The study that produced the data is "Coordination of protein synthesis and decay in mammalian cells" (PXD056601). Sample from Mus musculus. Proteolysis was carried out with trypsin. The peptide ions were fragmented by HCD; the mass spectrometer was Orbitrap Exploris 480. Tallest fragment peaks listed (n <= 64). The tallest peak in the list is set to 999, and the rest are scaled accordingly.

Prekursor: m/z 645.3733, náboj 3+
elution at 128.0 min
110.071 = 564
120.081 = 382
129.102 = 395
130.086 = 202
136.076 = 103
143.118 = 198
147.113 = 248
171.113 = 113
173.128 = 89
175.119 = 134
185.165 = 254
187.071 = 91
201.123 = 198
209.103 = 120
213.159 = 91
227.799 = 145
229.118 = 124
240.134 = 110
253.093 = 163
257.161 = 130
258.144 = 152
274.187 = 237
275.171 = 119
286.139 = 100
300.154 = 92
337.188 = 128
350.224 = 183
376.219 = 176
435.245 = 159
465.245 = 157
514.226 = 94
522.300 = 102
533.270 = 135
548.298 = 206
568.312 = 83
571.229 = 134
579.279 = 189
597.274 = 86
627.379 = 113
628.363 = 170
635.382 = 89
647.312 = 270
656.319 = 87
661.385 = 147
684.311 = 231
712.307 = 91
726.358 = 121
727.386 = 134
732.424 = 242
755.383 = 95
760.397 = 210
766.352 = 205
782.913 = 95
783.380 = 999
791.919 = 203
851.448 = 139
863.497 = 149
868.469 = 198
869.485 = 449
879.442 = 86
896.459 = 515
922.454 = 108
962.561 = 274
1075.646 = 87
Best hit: ISAIHILDVLVLNGSDVR
Confidence: very high, 99%
Alternatives: -
Formula: C86H148N24O26
Monoisotopic mass: 1933.0997 Da
Backbone bonds with an ion: 11 of 17
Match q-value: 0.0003
Protein's organism: Mus musculus
Measured neutral mass: 1933.098 Da
Residues the ladder does not order: I1-S2, A3-H5, L7-D8, G14-D16
Ions assigned: 110.071 imm(H), 173.128 a2, 175.119 y1, 201.123 b2, 257.161 y2-NH3, 274.187 y2, 522.300 b5, 533.270 y5, 635.382 b6, 647.312 y6, 760.397 y7, 863.497 b8, 962.561 b9, 1075.646 b10